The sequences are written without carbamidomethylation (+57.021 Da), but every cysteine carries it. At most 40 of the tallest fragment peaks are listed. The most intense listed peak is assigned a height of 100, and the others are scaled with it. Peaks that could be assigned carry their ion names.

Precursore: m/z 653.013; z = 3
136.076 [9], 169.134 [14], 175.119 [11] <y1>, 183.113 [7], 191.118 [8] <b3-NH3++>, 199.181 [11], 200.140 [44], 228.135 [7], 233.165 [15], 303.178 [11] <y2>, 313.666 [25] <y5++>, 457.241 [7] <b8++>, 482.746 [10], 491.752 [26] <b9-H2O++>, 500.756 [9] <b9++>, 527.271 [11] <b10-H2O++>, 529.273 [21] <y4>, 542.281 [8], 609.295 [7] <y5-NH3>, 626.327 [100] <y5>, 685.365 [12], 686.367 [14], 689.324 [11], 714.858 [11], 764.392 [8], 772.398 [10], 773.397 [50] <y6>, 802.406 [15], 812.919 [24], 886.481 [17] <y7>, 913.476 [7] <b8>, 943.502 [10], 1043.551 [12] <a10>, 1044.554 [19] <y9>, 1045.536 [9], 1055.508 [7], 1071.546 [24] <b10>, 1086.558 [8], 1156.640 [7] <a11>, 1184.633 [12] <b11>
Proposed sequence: QLRDTLGESALFPPEQR
How sure: 0.99
PTMs: none
Intensity explained: 59%
Precursor neutral mass: 1956.017 Da

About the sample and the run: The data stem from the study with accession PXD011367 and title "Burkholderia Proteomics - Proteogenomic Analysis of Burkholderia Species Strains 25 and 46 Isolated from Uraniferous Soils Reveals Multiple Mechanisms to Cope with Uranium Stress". Taxonomy: Burkholderia sp. H5.7(2011). Enzyme: trypsin. Spectra from Q Exactive.